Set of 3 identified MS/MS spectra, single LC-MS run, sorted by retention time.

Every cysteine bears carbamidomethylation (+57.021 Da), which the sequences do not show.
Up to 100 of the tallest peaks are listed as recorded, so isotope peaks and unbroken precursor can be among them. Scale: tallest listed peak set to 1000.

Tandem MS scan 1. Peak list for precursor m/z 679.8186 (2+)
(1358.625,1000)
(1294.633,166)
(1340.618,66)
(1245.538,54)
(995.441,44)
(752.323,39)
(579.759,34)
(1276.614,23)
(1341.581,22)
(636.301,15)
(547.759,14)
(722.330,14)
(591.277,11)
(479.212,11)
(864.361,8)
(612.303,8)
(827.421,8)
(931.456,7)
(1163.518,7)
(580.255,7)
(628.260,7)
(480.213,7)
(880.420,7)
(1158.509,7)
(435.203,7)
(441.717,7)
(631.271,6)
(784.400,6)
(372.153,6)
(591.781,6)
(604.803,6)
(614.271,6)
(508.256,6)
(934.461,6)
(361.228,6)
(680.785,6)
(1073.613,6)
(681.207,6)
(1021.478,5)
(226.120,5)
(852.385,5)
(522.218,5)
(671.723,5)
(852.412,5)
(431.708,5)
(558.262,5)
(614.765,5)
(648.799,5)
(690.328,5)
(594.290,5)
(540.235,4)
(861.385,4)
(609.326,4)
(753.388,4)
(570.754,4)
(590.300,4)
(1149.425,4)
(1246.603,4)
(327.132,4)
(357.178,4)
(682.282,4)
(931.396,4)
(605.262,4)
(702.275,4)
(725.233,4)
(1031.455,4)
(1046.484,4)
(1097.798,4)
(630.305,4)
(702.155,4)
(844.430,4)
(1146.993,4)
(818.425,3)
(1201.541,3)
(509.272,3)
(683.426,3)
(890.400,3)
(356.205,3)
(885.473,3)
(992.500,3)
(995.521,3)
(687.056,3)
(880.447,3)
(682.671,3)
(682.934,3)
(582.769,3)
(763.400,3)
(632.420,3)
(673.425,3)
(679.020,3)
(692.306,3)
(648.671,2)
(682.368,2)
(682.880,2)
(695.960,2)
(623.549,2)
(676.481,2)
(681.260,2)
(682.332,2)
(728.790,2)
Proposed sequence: LSYDKDEM[Oxidation]VSR, probability 90%
Elemental formula: C56H91N15O22S
Order not fixed by the main ion series: M8-R11
Fragment annotation:
mz,ion
508.256,y4
752.323,y6
880.420,y7
995.441,y8
1158.509,y9
579.759,y9 2+
1245.538,y10
479.212,b4
722.330,b6
431.708,y7-H2O 2+
547.759,y9-CH4SO 2+
570.754,y9-H2O 2+
614.271,y10-H2O 2+
540.235,b9-H2O 2+
1358.625,precursor
480.213,b4 isotope

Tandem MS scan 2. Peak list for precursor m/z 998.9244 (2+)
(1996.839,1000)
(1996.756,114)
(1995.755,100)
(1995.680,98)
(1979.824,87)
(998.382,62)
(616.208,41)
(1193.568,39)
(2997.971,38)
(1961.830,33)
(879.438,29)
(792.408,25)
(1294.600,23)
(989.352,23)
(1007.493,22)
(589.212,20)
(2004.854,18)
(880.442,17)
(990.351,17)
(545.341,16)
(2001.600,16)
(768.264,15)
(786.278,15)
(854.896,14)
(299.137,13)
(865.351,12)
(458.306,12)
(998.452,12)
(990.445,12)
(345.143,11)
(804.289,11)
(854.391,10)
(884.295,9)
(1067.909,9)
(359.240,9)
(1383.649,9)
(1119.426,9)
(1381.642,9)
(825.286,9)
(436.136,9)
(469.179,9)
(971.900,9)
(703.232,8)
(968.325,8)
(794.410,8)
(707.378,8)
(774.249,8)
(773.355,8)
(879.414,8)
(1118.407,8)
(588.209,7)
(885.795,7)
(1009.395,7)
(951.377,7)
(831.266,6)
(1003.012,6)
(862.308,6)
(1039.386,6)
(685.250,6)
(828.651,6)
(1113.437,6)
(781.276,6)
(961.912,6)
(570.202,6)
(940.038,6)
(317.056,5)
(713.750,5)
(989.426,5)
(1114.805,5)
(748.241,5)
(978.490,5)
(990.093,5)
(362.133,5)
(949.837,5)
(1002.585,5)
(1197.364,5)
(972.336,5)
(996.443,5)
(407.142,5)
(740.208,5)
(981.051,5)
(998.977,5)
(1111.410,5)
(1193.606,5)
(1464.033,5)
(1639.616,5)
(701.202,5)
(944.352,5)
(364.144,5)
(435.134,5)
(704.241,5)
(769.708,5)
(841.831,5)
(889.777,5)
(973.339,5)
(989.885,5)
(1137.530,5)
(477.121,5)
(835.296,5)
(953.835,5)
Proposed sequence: ECYYSTGEQSSCSVLAR, probability 90%
Elemental formula: C81H125N23O32S2
Order not fixed by the main ion series: E1-C2, G7-E8, S11-C12, L15-R17
Fragment annotation:
mz,ion
359.240,y3
458.306,y4
545.341,y5
792.408,y7
879.438,y8
1007.493,y9
1193.568,y11
1294.600,y12
1381.642,y13
854.391,y15 2+
616.208,b4
703.232,b5
804.289,b6
1118.407,b9
435.134,b3-H2O
786.278,b6-H2O
972.336,b8-H2O
1996.839,precursor
704.241,b5 isotope
854.896,y15 2+ isotope
880.442,y8 isotope
973.339,b8-H2O isotope

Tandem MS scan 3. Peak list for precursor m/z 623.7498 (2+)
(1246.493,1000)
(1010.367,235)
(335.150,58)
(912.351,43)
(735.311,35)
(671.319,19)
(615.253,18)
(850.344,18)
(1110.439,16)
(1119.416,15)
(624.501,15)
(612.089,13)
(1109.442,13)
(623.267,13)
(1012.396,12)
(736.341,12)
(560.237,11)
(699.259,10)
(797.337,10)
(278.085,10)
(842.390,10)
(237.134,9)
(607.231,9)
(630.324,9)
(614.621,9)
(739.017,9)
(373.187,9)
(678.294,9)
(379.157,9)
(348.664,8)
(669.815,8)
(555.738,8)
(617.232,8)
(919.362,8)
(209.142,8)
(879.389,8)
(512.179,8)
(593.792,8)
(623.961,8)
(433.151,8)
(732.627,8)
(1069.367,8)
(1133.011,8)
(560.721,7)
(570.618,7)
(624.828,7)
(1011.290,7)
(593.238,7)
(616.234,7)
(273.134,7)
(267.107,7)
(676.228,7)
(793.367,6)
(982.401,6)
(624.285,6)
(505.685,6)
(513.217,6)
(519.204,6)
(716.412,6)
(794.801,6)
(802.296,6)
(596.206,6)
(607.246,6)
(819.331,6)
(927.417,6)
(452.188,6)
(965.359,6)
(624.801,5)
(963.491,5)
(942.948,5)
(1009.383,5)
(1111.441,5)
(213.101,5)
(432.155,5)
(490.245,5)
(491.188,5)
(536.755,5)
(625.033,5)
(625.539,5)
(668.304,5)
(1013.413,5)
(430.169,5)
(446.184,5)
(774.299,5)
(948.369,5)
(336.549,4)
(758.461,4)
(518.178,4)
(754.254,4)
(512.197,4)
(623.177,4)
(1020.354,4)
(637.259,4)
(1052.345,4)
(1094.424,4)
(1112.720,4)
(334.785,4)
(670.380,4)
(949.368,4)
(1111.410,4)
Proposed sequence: HVCDGEVDCR, probability 99%
Elemental formula: C47H75N17O19S2
Order not fixed by the main ion series: E6-V7, C9-R10
Fragment annotation:
mz,ion
335.150,y2
678.294,y5
735.311,y6
850.344,y7
1010.367,y8
505.685,y8 2+
1109.442,y9
237.134,b2
512.197,b4
797.337,b7
912.351,b8
433.151,y3-NH3
379.157,b3-H2O
209.142,a2
1246.493,precursor
432.155,int. VCDG
1110.439,y9 isotope
1111.441,y9 2nd isotope

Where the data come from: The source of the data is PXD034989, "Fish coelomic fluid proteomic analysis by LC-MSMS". The sample: organism: Oncorhynchus mykiss. The proteins were cleaved with trypsin. Instrument of acquisition: timsTOF Pro.